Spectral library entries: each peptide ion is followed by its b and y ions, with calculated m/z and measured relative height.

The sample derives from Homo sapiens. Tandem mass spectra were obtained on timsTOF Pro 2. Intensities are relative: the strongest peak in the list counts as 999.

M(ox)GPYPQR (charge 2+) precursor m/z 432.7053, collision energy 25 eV
400.23 839 y3+
465.18 320 b4+
563.29 999 y4+
660.35 628 y5+
717.37 451 y6+

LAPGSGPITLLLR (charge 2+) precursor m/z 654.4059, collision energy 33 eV
825.56 529 y7+
882.58 999 y8+
969.61 323 y9+
1026.63 735 y10+
1123.68 455 y11+
1194.72 823 y12+

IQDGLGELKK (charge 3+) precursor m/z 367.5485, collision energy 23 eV
275.21 470 y2+
344.22 702 y6++
388.29 333 y3+
414.20 456 b4+
430.25 500 y8++
517.33 348 y4+
574.36 999 y5+
687.44 442 y6+
744.46 362 y7+
859.49 253 y8+

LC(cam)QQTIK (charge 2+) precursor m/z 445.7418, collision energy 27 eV
260.20 240 y2+
274.12 305 b2+
402.18 358 b3+
489.30 214 y4+
530.24 353 b4+
617.36 956 y5+
631.29 999 b5+
744.37 379 b6+

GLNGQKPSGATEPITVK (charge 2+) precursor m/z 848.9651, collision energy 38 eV
246.18 939 y2+
347.23 999 y3+
460.31 566 y4+
470.24 566 b5+
557.37 301 y5+
598.33 722 b6+
839.44 120 b9+
858.49 638 y8+
915.51 470 y9+
1002.55 241 y10+
1099.60 470 y11+
1227.69 505 y12+
1355.75 409 y13+

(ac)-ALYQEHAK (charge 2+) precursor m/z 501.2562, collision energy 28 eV
218.15 441 y2+
355.21 674 y3+
484.25 837 y4+
518.26 999 b4+
647.30 929 b5+
775.37 720 y6+
784.36 697 b6+
855.40 709 b7+
888.46 685 y7+

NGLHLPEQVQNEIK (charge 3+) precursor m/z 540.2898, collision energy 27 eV
285.16 988 b3+
389.24 695 y3+
445.23 565 b8++
503.28 825 y4+
535.30 749 b5+
631.34 445 y5+
632.35 858 b6+
667.86 999 y11++
730.41 706 y6+
752.91 760 y13++
761.39 793 b7+
858.47 630 y7+
889.45 304 b8+
988.52 413 b9+
1084.56 250 y9+

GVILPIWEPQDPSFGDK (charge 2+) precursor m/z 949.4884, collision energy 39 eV
270.18 649 b3+
383.27 882 b4+
480.32 623 b5+
593.40 506 b6+
650.31 739 y6+
765.34 765 y7+
779.48 791 b7+
893.40 791 y8+
908.52 363 b8+
990.45 999 y9+
1119.50 584 y10+
1305.57 571 y11+
1515.71 143 y13+

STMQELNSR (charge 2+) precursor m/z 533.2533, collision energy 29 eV
262.15 28 y2+
320.13 24 b3+
376.19 161 y3+
448.19 103 b4+
489.28 230 y4+
577.23 66 b5+
618.32 839 y5+
690.31 12 b6+
746.38 999 y6+
804.36 4 b7+
877.42 641 y7+
978.47 22 y8+

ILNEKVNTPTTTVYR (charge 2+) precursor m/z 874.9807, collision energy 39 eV
341.22 380 b3+
470.26 685 b4+
598.36 266 b5+
639.35 999 y5+
697.42 428 b6+
811.47 932 b7+
837.45 380 y7+
912.51 124 b8+
938.49 266 y8+
1052.54 314 y9+
1110.62 323 b10+
1151.61 133 y10+